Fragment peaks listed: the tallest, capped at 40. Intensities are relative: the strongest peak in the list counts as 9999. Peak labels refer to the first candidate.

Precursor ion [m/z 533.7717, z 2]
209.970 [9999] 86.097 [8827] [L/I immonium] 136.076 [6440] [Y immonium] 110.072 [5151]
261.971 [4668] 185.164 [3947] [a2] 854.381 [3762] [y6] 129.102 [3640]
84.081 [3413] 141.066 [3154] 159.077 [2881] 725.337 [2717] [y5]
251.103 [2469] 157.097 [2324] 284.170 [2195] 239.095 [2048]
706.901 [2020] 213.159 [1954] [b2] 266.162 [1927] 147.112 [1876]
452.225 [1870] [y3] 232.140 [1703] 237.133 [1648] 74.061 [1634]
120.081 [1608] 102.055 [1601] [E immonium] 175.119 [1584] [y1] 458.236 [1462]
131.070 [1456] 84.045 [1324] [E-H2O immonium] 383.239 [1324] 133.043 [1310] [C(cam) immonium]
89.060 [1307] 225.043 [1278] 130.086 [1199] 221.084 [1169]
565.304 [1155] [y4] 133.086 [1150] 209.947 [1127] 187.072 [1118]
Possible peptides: {"VLEC[+57.0215]LYNR": "confident, 99%"}
Modifications: carbamidomethylation on C4
Calculated monoisotopic mass: 1065.5277 Da
Precursor mass error: +1.1 ppm
Explained intensity: 35%
Backbone bonds with an ion: 5 of 7
Precursor neutral mass: 1065.529 Da
Order taken from the database: V1-L2, Y6-N7

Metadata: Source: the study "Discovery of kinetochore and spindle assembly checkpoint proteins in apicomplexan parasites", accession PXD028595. Sample origin: Plasmodium berghei anka. Sample conditions: strain: ANKA; extract: immunoprecipitation (on-bead digest). Measurements were performed with Q Exactive HF as the instrument.